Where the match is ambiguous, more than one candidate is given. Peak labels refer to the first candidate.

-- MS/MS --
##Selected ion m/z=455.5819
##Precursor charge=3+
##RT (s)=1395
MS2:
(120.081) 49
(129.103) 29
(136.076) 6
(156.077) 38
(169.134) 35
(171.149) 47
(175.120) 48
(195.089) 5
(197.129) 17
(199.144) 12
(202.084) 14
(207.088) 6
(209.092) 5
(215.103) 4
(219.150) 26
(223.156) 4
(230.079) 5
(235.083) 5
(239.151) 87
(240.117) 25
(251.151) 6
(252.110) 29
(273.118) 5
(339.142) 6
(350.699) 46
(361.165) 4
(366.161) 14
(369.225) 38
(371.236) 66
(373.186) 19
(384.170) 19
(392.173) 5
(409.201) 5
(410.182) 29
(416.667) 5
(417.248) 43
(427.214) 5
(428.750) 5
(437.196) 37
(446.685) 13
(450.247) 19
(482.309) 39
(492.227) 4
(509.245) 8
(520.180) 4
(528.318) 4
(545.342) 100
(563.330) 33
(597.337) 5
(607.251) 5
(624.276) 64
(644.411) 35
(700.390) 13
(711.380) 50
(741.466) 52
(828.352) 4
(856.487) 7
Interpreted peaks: 175.120 = y1+, 235.083 = b2-NH3+, 252.110 = b2+, 273.118 = internal NSA, 339.142 = b3+, 361.165 = b7++, 371.236 = y6++, 392.173 = b4-H2O+, 410.182 = b4+, 417.248 = y3+, 428.750 = y7++, 492.227 = b5-NH3+, 509.245 = b5+, 528.318 = y4-NH3+, 545.342 = y4+, 607.251 = b6-NH3+, 624.276 = b6+, 644.411 = y5+, 741.466 = y6+, 856.487 = y7+
Suggested sequence: HNSAVDPVKLER [99%]
PTMs: none | Monoisotopic mass: 1363.7208 Da | Matched intensity: 40% | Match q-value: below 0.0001 | Precursor neutral mass: 1363.724 Da

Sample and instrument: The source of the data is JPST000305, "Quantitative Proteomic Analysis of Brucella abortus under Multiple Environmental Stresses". The sample under study is from Brucella abortus. Proteolysis was carried out with trypsin. Note that the instrument was Q Exactive.